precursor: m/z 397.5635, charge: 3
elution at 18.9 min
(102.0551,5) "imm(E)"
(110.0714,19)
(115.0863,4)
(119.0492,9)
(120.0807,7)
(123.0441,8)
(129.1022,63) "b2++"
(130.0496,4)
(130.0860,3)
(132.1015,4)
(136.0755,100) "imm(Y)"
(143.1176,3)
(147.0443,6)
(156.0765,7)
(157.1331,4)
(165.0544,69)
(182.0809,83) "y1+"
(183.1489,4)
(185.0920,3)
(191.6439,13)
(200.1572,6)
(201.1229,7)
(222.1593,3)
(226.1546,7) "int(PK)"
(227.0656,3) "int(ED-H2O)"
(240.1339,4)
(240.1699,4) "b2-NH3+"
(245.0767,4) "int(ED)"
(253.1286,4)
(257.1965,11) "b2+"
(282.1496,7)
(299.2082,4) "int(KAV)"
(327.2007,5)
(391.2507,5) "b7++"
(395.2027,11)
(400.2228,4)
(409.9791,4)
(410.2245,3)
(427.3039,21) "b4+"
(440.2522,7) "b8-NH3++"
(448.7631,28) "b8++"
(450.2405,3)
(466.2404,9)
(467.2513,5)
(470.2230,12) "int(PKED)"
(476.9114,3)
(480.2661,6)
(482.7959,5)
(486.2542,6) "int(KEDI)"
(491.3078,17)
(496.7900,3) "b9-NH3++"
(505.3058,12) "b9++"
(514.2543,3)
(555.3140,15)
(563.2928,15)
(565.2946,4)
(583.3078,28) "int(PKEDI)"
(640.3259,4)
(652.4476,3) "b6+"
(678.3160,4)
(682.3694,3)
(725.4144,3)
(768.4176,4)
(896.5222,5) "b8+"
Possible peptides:
#1 KKAVPKEDIY (0.99)
Molecular formula: C55H91N13O16
Precursor mass error: -1.7 ppm
Matched intensity: 56%
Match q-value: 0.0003
Termini: one end was not made by the enzyme

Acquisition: Sampled organism(s): Homo sapiens. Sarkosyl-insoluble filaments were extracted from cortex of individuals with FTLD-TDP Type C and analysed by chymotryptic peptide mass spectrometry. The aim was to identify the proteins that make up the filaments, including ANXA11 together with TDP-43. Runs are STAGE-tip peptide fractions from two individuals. Recorded for this sample: material: prefrontal cortex, sarkosyl-insoluble filament extract; clinical group: FTLD-TDP type C; extract: sarkosyl-insoluble, chymotrypsin digest; fraction: 1. Proteins were proteolysed with chymotrypsin. These are HCD spectra acquired on Q Exactive Plus.